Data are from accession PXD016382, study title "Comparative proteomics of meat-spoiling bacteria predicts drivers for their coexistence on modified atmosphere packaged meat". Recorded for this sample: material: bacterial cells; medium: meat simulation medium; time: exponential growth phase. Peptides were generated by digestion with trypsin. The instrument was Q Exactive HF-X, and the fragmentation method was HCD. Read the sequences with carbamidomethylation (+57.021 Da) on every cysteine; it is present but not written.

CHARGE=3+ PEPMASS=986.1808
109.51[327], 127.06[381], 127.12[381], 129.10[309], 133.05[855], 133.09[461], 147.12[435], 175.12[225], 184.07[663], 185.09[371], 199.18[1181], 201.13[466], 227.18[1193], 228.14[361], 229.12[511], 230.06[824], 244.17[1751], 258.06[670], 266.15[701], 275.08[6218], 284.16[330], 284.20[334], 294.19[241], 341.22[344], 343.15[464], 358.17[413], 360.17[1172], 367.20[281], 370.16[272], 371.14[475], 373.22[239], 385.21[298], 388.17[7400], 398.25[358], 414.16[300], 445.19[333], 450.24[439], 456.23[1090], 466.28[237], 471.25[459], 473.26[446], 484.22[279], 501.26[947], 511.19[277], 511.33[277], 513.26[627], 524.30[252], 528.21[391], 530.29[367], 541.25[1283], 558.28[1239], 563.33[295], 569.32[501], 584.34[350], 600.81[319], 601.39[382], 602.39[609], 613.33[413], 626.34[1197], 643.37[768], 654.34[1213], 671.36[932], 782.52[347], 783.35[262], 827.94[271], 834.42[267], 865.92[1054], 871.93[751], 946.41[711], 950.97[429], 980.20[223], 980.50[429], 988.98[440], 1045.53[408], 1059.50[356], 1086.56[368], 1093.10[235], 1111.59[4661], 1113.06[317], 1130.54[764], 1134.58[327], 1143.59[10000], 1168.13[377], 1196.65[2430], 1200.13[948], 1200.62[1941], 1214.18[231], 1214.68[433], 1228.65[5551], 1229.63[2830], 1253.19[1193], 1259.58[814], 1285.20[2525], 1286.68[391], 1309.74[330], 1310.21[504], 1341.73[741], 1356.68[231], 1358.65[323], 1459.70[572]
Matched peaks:
175.12,y1 +R
373.22,y3 +PT
1200.62,y10
600.81,y10 2+
988.98,y17 2+
1045.53,y18 2+ +I
1143.59,y20 2+ +PV
1200.13,y21 2+ +L
1341.73,y24 2+ +LLG
275.08,b2 +CN
388.17,b3 +L
501.26,b4 +L
558.28,b5 +G
671.36,b6 +L
1111.59,y20-CH4SO 2+
1134.58,y20-H2O 2+
1168.13,y21-CH4SO 2+
258.06,b2-NH3
370.16,b3-H2O
371.14,b3-NH3
541.25,b5-NH3
654.34,b6-NH3
133.05,a1
360.17,a3
473.26,a4
530.29,a5
643.37,a6
980.50,p-NH3 3+
199.18,int. LL-CO
201.13,int. LD-CO
227.18,int. LL
228.14,int. NL
229.12,int. LD
284.20,int. LLG
341.22,int. NLL
398.25,int. NLLG
Candidate: CNLLGLPVITATQM(ox)LDSMQNNPRPTR
P(correct): 90%
Modifications: oxidation on M14
Molecular formula: C123H210N38O40S3
Calculated monoisotopic mass: 2955.4729 Da
Mass error: +16.1 ppm
Backbone bonds with an ion: 10 of 25
Taxon: Brochothrix thermosphacta
Neutral mass: 2955.521 Da